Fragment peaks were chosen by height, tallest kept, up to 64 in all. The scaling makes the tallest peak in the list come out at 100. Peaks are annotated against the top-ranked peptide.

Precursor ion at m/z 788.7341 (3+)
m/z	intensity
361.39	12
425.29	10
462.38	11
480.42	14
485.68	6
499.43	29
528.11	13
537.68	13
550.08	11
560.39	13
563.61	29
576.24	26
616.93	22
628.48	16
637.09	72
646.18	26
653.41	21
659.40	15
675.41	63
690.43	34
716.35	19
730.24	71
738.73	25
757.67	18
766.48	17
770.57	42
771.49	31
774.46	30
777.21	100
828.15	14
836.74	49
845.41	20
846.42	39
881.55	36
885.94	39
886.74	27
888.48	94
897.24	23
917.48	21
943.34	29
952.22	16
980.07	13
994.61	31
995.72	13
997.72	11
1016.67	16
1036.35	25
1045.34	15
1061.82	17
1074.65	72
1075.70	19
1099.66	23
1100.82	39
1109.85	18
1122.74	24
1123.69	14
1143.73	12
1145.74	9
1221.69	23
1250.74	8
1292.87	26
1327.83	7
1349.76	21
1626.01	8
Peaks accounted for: 462.38 = y3 +WEK | 576.24 = y4 +N | 675.41 = y5 +V | 774.46 = y6 +V | 888.48 = y7 +N | 1074.65 = y8 +W | 1221.69 = y9 +F | 1349.76 = y11 +GA | 1626.01 = y13 +YI | 997.72 = y16 2+ +RPD | 1061.82 = y17 2+ +K | 1143.73 = b10 | 646.18 = b11 2+ +F | 845.41 = b14 2+ +WNV | 952.22 = b16 2+ +VN | 1045.34 = b17 2+ +W | 637.09 = b11-H2O 2+ | 885.94 = b15-H2O 2+ | 1100.82 = b18-H2O 2+ | 1109.85 = b18 2+ or y18-H2O 2+ | 1075.70 = y8 M+1
Proposed peptide: QNKRPDYIGAFWNVVNWEK
Match probability: 99%
Theoretical neutral mass: 2363.1811 Da
Protein: Superoxide dismutase [Mn/Fe] 1 (sodA, P0A0J1)
Position in protein: 172-190
Neutral mass: 2363.180 Da

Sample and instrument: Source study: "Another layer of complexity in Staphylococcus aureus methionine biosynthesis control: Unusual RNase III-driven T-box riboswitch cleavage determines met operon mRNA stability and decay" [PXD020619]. Sample origin: Staphylococcus aureus subsp. aureus str. Newman. Experimental condition: strain: Newman; material: cells; medium: chemically defined medium without methionine; treatment: methionine addition after methionine deprivation; dose: 10 mM methionine. Proteins were cut into peptides with trypsin. Fragment tolerance: 0.5 m/z.